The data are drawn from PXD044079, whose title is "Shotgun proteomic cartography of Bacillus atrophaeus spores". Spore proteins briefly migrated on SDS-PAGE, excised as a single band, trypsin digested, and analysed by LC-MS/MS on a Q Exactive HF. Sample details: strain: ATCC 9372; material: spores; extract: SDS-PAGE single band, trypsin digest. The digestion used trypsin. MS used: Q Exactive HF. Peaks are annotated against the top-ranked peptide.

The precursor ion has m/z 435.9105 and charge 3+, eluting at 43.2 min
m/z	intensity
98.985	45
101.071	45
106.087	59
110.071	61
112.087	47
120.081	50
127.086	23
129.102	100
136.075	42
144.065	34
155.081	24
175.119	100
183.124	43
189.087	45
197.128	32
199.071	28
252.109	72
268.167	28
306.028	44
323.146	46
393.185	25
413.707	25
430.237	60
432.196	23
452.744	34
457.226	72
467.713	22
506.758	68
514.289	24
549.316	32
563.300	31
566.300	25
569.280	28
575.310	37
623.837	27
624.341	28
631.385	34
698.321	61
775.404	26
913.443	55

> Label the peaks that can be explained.
mz,ion
175.12,y1
430.24,p-17^3
120.08,F immonium
112.09,R-17 immonium
575.31,y9^2
452.74,b7^2
549.32,y4
775.40,y6
566.30,b9^2
514.29,b4-17

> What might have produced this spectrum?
{"RAFRPEFINR": "99%"}